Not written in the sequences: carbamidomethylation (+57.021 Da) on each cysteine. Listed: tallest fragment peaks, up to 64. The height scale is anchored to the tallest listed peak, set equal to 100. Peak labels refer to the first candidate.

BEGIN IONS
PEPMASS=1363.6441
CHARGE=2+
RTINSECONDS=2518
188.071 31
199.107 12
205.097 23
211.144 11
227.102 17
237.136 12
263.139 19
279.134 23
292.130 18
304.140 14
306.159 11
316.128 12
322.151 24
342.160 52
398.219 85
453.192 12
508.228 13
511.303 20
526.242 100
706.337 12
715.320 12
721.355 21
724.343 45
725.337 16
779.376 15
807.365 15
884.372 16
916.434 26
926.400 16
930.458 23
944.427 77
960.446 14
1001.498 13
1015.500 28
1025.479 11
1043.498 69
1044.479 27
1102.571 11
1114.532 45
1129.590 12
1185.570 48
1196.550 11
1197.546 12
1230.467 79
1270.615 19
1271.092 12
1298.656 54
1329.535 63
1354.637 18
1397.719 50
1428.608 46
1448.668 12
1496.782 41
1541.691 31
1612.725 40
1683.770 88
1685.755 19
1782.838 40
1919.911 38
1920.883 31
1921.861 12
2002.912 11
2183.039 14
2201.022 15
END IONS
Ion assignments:
ion	m/z
y1	205.097
y2	342.160
y4	526.242
y6	724.343
y7	884.372
y10	1230.467
y11	1329.535
y12	1428.608
y13	1541.691
y14	1612.725
y15	1683.770
y16	1782.838
y17	1919.911
y17(2+)	960.446
b7	807.365
b8	944.427
b9	1043.498
b10	1114.532
b11	1185.570
b12	1298.656
b13	1397.719
b14	1496.782
b18	2002.912
b20	2201.022
y4-18	508.228
y6-18	706.337
b9-18	1025.479
a2	306.159
a7	779.376
a8	916.434
a9	1015.500
precursor-18(2+)	1354.637
int. PT	199.107
int. HV	237.136
int. PSH-18	304.140
int. PSH	322.151
Match: WFESSGIHVAALVVGECCPTPSHW (probable)
Mods: only the fixed ones | Matched intensity: 71% | Backbone bonds with an ion: 13 of 23 | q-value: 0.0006 | Cleavage: one end was not made by the enzyme

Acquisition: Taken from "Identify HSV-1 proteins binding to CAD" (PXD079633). Organism of origin: Homo sapiens. Experimental condition: strain: HEK293T; material: cell lysate; genotype: overexpression of Flag-tagged CAD; treatment: HSV-1 infection. Enzyme: trypsin. Precursors were fragmented using HCD; instrument: Q Exactive.